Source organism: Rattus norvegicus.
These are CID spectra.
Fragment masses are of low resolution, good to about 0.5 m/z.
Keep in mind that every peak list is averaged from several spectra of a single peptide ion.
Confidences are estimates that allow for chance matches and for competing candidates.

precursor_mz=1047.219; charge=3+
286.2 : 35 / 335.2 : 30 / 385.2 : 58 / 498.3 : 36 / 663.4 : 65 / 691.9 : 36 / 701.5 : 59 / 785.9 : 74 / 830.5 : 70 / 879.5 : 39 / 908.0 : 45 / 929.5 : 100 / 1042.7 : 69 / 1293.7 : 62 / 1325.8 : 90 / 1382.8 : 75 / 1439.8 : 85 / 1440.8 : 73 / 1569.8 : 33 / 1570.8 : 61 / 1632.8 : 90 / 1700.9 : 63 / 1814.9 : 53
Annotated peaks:
| m/z | ion |
|---|---|
| 286.2 | b(3) |
| 385.2 | b(4) |
| 498.3 | b(5) |
| 663.4 | y(12)^2+ |
| 691.9 | y(13)^2+ |
| 701.5 | y(6) |
| 830.5 | y(7) |
| 879.5 | b(16)^2+ |
| 908.0 | b(17)^2+ |
| 929.5 | y(8) |
| 1042.7 | y(9) |
| 1293.7 | b(12) |
| 1325.8 | y(12) |
| 1382.8 | y(13) |
| 1439.8 | y(14) |
| 1569.8 | b(14) |
| 1570.8 | y(15) |
| 1700.9 | b(15) |
| 1814.9 | b(17) |
Putative peptide: DLGVLKPLPAC[Carbamidomethyl]EFEMGGPEGIVESIQILK
How sure: 90%
Alternatives: none
Elemental formula: C141H231N33O43S2; Intensity explained: 81%; Cleavages seen: 12 of 28; Order not fixed by the main ion series: D1-G3, K6-E12, F13-E14, P18-G20, S24-K29